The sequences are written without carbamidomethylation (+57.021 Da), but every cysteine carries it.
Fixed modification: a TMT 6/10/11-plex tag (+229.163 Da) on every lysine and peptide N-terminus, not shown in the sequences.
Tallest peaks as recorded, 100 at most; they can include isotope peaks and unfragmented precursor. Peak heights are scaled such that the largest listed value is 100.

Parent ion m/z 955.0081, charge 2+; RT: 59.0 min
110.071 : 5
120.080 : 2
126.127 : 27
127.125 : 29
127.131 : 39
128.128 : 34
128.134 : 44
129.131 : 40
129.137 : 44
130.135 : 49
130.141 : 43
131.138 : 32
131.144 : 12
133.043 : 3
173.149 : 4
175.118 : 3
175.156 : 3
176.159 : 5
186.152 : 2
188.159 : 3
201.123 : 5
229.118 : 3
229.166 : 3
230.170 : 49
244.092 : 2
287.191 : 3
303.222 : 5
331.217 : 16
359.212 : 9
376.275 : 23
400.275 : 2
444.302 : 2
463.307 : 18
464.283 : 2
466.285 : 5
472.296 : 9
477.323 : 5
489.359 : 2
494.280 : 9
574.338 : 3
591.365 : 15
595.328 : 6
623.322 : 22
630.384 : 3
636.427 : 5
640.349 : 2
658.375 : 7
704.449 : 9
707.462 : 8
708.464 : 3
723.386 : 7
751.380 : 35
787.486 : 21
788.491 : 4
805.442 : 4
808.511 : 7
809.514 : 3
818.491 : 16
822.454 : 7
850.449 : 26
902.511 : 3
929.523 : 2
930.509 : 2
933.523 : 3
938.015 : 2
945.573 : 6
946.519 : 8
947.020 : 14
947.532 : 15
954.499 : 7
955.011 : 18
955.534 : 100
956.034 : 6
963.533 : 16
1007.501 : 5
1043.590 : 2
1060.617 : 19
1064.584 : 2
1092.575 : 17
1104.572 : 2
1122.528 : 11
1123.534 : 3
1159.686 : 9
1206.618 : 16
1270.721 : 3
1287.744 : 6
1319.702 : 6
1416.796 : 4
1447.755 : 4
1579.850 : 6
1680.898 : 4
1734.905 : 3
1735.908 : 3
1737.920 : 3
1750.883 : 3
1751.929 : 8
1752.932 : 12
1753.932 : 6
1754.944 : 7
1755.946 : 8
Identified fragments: y1 +K at 376.275, y2 +T at 477.323, y3 +N at 591.365, y5 +PV at 787.486, y6 +D at 902.511, y8 +SD at 1104.572, b1 +E at 359.212, b2 +L at 472.296, b3 +W at 658.375, b4 +F at 805.442, b6 +SD at 1007.501, b7 +D at 1122.528, y3-NH3 at 574.338, a1 at 331.217, a2 at 444.302, a3 at 630.384, p²⁺ at 955.011, imm F at 120.080, whole tag at 230.170, tag reporter at 126.127, tag reporter at 127.125, tag reporter at 127.131, tag reporter at 128.128, tag reporter at 128.134, tag reporter at 129.131, tag reporter at 129.137, tag reporter at 130.135, tag reporter at 130.141, tag reporter at 131.138, tag reporter at 131.144, y5 13C at 788.491, b7 13C at 1123.534
Possible peptides:
  ELWFSDDPVNTK: 0.40
  ELWFSDDPNVTK: 0.35
The peaks leave doubt about the order of one residue pair.
Precursor neutral mass: 1908.002 Da

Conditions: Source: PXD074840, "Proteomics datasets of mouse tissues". Sampled organism(s): Mus musculus. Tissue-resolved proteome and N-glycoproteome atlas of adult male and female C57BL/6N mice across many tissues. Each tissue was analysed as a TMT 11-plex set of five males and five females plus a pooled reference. Recorded for this sample: strain: C57BL/6N; sex: male and female mixed in TMT set. The digest was prepared with trypsin. The spectra come from Orbitrap Exploris 240, and fragmentation was by HCD.